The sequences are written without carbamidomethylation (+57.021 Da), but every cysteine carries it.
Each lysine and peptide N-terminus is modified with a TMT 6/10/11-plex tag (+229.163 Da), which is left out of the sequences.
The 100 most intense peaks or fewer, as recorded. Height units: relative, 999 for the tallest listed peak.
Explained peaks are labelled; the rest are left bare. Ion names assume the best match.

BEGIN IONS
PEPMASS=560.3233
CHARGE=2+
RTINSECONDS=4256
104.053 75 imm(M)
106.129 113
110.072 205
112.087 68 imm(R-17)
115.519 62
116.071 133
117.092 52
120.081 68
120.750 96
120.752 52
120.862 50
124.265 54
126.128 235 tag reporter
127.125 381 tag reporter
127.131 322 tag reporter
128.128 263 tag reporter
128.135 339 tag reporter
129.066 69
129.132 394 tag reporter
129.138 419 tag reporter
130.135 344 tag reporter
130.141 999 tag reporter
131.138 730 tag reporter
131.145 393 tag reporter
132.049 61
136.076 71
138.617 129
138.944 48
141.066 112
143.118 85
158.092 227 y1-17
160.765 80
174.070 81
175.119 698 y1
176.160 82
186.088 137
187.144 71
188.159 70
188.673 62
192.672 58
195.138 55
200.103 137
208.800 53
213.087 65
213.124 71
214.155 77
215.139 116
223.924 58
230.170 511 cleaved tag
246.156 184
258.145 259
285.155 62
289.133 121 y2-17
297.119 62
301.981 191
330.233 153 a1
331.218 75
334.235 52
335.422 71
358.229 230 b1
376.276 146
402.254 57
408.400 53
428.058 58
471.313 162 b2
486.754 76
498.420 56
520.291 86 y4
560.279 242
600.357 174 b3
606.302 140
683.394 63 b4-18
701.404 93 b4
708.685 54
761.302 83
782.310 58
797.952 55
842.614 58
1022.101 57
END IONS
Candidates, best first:
1) QIETLMR: 90%
PTMs: only the fixed ones | Monoisotopic mass: 1118.6321 Da | Matched intensity: 60% | Cleavages seen: 5 of 6 | Protein's organism: Drosophila melanogaster | Order not fixed by the main ion series: L5-M6

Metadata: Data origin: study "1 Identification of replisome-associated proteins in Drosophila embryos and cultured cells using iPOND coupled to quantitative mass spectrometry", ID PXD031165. Origin (species): Drosophila melanogaster. Conditions of this sample: material: whole embryos; time: 3-5 h after egg laying (post-MZT); extract: iPOND streptavidin pull-down of EdU-labelled nascent chromatin; multiplexed conditions: EdU pulse and thymidine chase replicates. Protease for the digest: trypsin. Method used for fragmentation: HCD.